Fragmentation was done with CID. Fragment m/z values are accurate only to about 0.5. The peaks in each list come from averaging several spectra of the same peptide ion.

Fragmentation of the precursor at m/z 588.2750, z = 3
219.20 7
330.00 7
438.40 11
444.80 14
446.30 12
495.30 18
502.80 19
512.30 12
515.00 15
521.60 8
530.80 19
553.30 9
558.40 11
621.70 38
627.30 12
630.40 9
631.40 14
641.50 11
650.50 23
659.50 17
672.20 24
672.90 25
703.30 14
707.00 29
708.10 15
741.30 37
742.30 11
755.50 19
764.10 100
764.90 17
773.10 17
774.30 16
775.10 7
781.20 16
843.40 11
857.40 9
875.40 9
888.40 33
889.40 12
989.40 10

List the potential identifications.
  AFNIEQATFNDYMAK (very high, 99%)

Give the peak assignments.
764.10 (y13-H2O 2+ or b13-H2O 2+), 741.30 (y6), 888.40 (y7), 707.00 (y12-H2O 2+), 502.80 (b9-H2O 2+), 530.80 (y9 2+), 495.30 (y8 2+ or y4-NH3), 659.50 (y11 2+), 444.80 (y7 2+), 703.30 (b6), 446.30 (b4), 627.30 (y5), 889.40 (y7 isotope), 512.30 (y4), 438.40 (b8 2+), 742.30 (y6 isotope), 989.40 (y8), 857.40 (b8-H2O), 875.40 (b8), 521.60 (y9-H2O 2+), 219.20 (b2)